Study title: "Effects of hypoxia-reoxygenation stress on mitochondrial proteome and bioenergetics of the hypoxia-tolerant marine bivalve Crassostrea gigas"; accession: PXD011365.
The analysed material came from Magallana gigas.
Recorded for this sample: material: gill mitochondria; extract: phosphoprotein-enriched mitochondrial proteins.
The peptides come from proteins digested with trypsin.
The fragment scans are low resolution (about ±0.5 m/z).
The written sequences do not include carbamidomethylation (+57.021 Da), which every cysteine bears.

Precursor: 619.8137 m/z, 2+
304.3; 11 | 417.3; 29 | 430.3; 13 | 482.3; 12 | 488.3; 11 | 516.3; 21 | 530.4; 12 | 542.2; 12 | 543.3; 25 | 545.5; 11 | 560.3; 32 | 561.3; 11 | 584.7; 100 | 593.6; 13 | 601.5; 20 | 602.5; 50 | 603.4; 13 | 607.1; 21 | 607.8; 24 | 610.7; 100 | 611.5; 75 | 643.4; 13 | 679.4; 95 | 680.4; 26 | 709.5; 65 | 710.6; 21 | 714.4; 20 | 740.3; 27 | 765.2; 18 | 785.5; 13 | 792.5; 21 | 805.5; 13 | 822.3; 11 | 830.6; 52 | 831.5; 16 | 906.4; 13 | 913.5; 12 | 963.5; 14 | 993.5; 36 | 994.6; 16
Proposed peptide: MNSNIYVLER (very high)
Formula: C53H87N15O17S; Calculated mass: 1237.6125 Da; Mass error: +0.3 ppm; Explained intensity: 41%; Backbone bonds with an ion: 7 of 9; Protein match: Fibronectin type-III domain-containing protein (A0A8W8J8N7); Observed mass: 1237.613 Da
Annotated peaks: {"304.3": "y(2)", "417.3": "y(3)", "516.3": "y(4)", "542.2": "b(5)-H2O", "543.3": "b(5)-NH3", "560.3": "b(5)", "561.3": "b(5) iso1", "610.7": "parent-H2O^2", "679.4": "y(5)", "680.4": "y(5) iso1", "792.5": "y(6)", "805.5": "b(7)-NH3", "906.4": "y(7)", "993.5": "y(8)", "994.6": "y(8) iso1"}